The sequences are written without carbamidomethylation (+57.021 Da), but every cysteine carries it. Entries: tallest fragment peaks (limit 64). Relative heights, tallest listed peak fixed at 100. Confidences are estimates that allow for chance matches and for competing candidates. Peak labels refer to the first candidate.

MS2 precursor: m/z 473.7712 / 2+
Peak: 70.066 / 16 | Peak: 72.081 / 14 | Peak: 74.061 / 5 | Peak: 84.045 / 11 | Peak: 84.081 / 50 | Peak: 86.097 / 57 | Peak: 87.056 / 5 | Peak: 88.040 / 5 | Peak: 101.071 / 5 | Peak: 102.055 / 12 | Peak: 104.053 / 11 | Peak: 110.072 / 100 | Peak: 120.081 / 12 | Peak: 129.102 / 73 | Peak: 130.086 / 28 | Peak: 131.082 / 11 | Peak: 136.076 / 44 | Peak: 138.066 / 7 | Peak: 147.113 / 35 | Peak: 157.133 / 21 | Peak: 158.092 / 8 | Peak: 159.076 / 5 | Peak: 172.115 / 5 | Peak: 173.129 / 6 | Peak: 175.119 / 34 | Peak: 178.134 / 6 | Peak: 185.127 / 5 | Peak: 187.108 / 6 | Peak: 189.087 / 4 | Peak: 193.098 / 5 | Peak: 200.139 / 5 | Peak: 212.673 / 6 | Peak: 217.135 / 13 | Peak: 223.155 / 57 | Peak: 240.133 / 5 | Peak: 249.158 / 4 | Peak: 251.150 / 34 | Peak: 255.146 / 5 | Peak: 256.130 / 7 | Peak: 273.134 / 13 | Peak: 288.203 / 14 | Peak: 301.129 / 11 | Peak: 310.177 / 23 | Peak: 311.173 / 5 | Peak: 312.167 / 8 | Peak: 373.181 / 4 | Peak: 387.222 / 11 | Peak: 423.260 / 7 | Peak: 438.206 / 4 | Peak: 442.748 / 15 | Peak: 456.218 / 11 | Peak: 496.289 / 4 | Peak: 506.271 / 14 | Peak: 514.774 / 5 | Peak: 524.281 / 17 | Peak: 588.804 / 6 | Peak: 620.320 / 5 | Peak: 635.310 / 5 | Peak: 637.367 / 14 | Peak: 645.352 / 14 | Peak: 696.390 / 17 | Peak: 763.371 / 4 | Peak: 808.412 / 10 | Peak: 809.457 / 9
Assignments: y1 = 147.113 | y2 = 310.177 | y3 = 423.260 | y6 = 696.390 | b2 = 251.150 | b5 = 524.281 | b6 = 637.367 | y1-H2O = 129.102 | y1-NH3 = 130.086 | b5-H2O = 506.271 | a2 = 223.155 | a5 = 496.289 | int SV = 187.108 | int ISSV = 387.222 | V immonium = 72.081 | K-NH3 immonium = 84.081 | L/I immonium = 86.097 | H immonium = 110.072 | Y immonium = 136.076
Call: HISSVLYK, 0.99
Modifications: none
Calculated mass: 945.5284 Da
Mass error: -0.5 ppm
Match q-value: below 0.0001
From protein: Nebulin (Q9JL90)
Protein positions: 462-469
Precursor neutral mass: 945.528 Da
Stretches of unproven order: H1-I2, S3-V5

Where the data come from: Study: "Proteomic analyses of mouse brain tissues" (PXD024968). The sample originates from Mus musculus. The proteins were cleaved with trypsin. Instrument: Q Exactive HF; fragmentation: HCD.